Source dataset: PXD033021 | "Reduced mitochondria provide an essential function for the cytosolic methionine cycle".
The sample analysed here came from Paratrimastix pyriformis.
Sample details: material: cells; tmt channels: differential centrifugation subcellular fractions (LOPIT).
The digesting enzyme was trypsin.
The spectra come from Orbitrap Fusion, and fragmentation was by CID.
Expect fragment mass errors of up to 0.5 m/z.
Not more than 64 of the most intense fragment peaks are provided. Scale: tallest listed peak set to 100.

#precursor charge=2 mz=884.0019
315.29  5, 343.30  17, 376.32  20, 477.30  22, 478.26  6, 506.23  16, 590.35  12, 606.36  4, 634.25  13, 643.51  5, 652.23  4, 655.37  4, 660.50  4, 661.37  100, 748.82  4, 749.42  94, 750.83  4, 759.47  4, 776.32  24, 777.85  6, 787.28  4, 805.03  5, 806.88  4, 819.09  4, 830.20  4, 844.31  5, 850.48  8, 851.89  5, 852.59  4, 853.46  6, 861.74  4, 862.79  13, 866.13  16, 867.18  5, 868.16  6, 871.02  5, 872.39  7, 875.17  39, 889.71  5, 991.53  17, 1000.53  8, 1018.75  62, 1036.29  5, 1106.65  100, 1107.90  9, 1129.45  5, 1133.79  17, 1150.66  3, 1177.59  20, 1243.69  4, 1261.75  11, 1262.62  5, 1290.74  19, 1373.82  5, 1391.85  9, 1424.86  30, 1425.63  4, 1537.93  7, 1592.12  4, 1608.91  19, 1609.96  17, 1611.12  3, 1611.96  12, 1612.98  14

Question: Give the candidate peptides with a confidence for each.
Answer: [TMT6plex]-LYQDEIDALTK[TMT6plex] (0.99)

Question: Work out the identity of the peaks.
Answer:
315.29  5 a1, 343.30  17 b1, 376.32  20 y1, 477.30  22 y2, 478.26  6 n/a, 506.23  16 b2, 590.35  12 y3, 606.36  4 a3, 634.25  13 b3, 643.51  5 y4-H2O, 652.23  4 n/a, 655.37  4 n/a, 660.50  4 n/a, 661.37  100 y4, 748.82  4 n/a, 749.42  94 b4, 750.83  4 n/a, 759.47  4 y5-NH3, 776.32  24 y5, 777.85  6 n/a, 787.28  4 n/a, 805.03  5 n/a, 806.88  4 n/a, 819.09  4 n/a, 830.20  4 n/a, 844.31  5 n/a, 850.48  8 a5, 851.89  5 n/a, 852.59  4 n/a, 853.46  6 n/a, 861.74  4 n/a, 862.79  13 n/a, 866.13  16 n/a, 867.18  5 n/a, 868.16  6 n/a, 871.02  5 n/a, 872.39  7 n/a, 875.17  39 parent-H2O²⁺, 889.71  5 y6, 991.53  17 b6, 1000.53  8 y7-H2O, 1018.75  62 y7, 1036.29  5 n/a, 1106.65  100 b7, 1107.90  9 n/a, 1129.45  5 n/a, 1133.79  17 y8, 1150.66  3 n/a, 1177.59  20 b8, 1243.69  4 y9-H2O, 1261.75  11 y9, 1262.62  5 y9 isotope, 1290.74  19 b9, 1373.82  5 b10-H2O, 1391.85  9 b10, 1424.86  30 y10, 1425.63  4 n/a, 1537.93  7 n/a, 1592.12  4 n/a, 1608.91  19 n/a, 1609.96  17 n/a, 1611.12  3 n/a, 1611.96  12 n/a, 1612.98  14 n/a

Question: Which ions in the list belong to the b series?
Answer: b1, b2, b3, b4, b6, b7, b8, b9 and b10.

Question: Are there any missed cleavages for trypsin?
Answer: Missed cleavages: none.

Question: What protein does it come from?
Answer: CCAAT-displacement protein alternatively spliced product (PAPYR_4121, A0ABQ9YMU6), residues 33 to 43.